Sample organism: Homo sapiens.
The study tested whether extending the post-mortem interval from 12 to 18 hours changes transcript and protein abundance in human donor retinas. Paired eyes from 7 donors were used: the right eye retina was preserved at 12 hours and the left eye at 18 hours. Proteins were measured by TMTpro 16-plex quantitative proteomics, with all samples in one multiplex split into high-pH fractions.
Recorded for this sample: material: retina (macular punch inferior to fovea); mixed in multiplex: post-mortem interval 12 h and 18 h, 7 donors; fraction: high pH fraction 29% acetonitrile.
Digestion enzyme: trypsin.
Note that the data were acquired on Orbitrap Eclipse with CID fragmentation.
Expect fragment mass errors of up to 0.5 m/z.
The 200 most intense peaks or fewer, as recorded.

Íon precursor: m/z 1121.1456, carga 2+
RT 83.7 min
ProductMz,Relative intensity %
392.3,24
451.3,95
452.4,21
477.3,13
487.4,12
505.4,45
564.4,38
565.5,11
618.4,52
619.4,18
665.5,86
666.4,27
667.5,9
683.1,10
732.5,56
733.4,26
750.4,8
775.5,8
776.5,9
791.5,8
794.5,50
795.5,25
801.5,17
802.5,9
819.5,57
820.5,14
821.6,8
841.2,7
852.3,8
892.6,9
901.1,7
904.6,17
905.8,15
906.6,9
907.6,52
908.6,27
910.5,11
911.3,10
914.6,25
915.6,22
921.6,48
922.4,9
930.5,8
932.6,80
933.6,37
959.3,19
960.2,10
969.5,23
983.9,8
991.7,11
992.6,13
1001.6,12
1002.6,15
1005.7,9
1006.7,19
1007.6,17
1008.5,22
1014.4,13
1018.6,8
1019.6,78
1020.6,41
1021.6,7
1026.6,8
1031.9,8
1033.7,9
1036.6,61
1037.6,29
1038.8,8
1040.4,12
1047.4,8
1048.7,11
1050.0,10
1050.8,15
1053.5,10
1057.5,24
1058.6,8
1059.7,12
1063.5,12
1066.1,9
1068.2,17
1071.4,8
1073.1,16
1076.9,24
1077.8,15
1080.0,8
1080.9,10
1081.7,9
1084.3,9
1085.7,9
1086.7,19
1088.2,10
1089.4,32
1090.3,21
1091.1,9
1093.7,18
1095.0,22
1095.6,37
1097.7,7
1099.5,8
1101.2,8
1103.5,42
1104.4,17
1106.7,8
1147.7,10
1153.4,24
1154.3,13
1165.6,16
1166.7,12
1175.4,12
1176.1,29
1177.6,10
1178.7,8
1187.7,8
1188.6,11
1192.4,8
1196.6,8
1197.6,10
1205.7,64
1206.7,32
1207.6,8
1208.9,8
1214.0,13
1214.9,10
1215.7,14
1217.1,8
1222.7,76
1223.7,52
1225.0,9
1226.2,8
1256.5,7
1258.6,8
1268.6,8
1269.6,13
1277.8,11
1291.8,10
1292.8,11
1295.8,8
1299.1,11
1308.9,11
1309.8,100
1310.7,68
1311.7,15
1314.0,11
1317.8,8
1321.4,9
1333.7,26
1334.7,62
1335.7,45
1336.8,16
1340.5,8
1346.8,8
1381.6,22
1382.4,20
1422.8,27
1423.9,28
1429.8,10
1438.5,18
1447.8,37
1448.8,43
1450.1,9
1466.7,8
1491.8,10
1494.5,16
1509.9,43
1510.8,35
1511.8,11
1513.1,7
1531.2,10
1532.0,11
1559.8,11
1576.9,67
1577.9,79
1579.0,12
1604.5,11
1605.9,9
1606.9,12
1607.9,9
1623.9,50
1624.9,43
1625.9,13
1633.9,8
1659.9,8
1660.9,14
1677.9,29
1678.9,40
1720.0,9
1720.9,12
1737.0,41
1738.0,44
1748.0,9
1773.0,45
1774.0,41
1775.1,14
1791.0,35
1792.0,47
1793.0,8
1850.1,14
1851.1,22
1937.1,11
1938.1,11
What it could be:
  (+304.21)-SILNSLSGEELETLK(+304.21) (confident)
Modified residues: a TMTpro tag on the N-terminus and a TMTpro tag on K15; Molecular formula: C86[13C]14H171N19[15N]4O33; Calculated mass: 2240.2761 Da; From protein: Protein FAM114A2 (FAM114A2, Q9NRY5); Residues: 266-280; Protein's organism: Homo sapiens; Order not fixed by the main ion series: none
Peak assignments: 392.3 b1+; 451.3 y1+; 452.4 y1+ isotope; 477.3 a2+; 487.4 b2-H2O+; 505.4 b2+; 564.4 y2+; 565.5 y2+ isotope; 618.4 b3+; 619.4 b3+ isotope; 665.5 y3+; 666.4 y3+ isotope; 732.5 b4+; 733.4 b4+ isotope; 776.5 y4-H2O+; 791.5 a5+; 794.5 y4+; 795.5 y4+ isotope; 801.5 b5-H2O+; 819.5 b5+; 820.5 b5+ isotope; 904.6 a6+; 907.6 y5+; 908.6 y5+ isotope; 914.6 b6-H2O+; 932.6 b6+; 933.6 b6+ isotope; 1001.6 b7-H2O+; 1002.6 b7-NH3+; 1018.6 y6-H2O+; 1019.6 b7+; 1020.6 b7+ isotope; 1036.6 y6+; 1037.6 y6+ isotope; 1147.7 y7-H2O+; 1165.6 y7+; 1166.7 y7+ isotope; 1187.7 b9-H2O+; 1205.7 b9+; 1206.7 b9+ isotope; 1222.7 y8+; 1223.7 y8+ isotope; 1309.8 y9+; 1310.7 y9+ isotope; 1317.8 b10-NH3+; 1334.7 b10+; 1335.7 b10+ isotope; 1422.8 y10+; 1423.9 y10+ isotope; 1429.8 b11-H2O+; 1447.8 b11+; 1491.8 y11-H2O+; 1509.9 y11+; 1510.8 y11+ isotope; 1559.8 b12-NH3+; 1576.9 b12+; 1577.9 b12+ isotope; 1605.9 y12-H2O+; 1606.9 y12-NH3+; 1607.9 y12-NH3+ isotope; 1623.9 y12+; 1624.9 y12+ isotope; 1659.9 b13-H2O+; 1660.9 b13-NH3+; 1677.9 b13+; 1720.0 y13-NH3+; 1720.9 y13-NH3+ isotope; 1737.0 y13+; 1738.0 y13+ isotope; 1773.0 b14-H2O+; 1774.0 b14-H2O+ isotope; 1791.0 b14+; 1792.0 b14+ isotope; 1850.1 y14+